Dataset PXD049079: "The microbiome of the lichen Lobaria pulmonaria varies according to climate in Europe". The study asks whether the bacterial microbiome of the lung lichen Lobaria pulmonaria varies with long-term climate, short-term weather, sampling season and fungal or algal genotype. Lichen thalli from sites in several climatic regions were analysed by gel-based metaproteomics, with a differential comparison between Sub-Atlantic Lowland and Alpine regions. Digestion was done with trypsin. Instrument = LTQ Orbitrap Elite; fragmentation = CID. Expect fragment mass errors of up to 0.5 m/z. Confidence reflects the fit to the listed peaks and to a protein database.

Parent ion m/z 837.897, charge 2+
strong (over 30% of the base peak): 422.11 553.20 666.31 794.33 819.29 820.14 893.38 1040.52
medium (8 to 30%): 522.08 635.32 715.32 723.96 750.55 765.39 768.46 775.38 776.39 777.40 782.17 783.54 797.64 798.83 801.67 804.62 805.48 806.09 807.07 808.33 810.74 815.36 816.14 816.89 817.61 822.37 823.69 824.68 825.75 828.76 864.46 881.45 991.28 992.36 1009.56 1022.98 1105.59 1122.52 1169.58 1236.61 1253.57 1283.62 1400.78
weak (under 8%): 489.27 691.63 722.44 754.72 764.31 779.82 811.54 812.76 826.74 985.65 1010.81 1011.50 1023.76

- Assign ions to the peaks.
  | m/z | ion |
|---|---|
| 422.11 | y3 +M(ox)QK |
| 553.20 | y4 +M |
| 666.31 | y5 +L |
| 794.33 | y6 +Q |
| 893.38 | y7 +V |
| 1040.52 | y8 +F |
| 1169.58 | y9 +E |
| 1283.62 | y10 +N |
| 723.96 | y11++ +Y |
| 635.32 | b5 |
| 782.17 | b6 +F |
| 881.45 | b7 +V |
| 1009.56 | b8 +Q |
| 1122.52 | b9 +L |
| 1253.57 | b10 +M |
| 776.39 | y6-H2O |
| 489.27 | b4-NH3 |
| 764.31 | b6-H2O |
| 992.36 | b8-NH3 |
| 1105.59 | b9-NH3 |
| 1236.61 | b10-NH3 |
| 828.76 | precursor-H2O++ |

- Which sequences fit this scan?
  IDYNEFVQLMM(ox)QK
Match confidence: 98%

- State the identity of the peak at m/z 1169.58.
  Ion y9 is the peak at m/z 1169.58: the last 9 residues (EFVQLMMQK), charge 1+.

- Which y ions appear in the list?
  y3, y4, y5, y6, y7, y8, y9, y10 and y11.

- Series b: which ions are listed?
  b5, b6, b7, b8, b9 and b10.